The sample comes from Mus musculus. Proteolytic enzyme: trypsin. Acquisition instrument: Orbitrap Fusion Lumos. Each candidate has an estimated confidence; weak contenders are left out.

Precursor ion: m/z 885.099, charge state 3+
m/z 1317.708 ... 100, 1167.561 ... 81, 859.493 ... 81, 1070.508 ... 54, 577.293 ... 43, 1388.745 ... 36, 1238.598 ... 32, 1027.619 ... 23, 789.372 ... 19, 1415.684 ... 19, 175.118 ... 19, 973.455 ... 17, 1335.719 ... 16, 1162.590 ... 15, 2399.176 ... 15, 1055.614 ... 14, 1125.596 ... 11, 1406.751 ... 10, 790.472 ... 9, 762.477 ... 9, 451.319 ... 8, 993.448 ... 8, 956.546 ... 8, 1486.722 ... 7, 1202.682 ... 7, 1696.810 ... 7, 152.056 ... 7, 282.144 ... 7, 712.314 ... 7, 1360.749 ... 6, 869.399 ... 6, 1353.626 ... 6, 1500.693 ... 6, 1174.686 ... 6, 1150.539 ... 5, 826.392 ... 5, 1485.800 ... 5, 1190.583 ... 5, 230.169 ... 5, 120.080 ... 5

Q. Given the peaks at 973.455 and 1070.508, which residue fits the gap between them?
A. Between the peaks lies a gap of 97.053, matching proline (P), for which the residue mass is 97.053.

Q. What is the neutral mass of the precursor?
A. Applying (m/z − 1.00728) × 3 yields 2652.275 Da.

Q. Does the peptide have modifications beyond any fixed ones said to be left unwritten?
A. Yes, the peptide has a TMTpro tag on the N-terminus and phosphorylation on S5.

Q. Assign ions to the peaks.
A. 175.118 is y(1) | 577.293 is y(5) | 789.372 is y(7) | 973.455 is y(9) | 1070.508 is y(10) | 1167.561 is y(11) | 1238.598 is y(12) | 1353.626 is y(13) | 1500.693 is y(14) | 1696.810 is y(16) | 790.472 is b(4) | 1415.684 is b(9) | 1486.722 is b(10) | 869.399 is y(8)-NH3 | 1150.539 is y(11)-NH3 | 859.493 is b(5)-H3PO4 | 956.546 is b(6)-H3PO4 | 1055.614 is b(7)-H3PO4 | 1202.682 is b(8)-H3PO4 | 1317.708 is b(9)-H3PO4 | 1388.745 is b(10)-H3PO4 | 1485.800 is b(11)-H3PO4 | 762.477 is a(4) | 282.144 is int PPS | 120.080 is imm. F

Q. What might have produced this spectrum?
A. (tmtpro)-RLSES(ph)PVFDAPPSPPDSLSDR
P(correct): 0.99

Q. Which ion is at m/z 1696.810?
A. The signal at m/z 1696.810 corresponds to y(16), namely the last 16 residues (PVFDAPPSPPDSLSDR), charge 1+.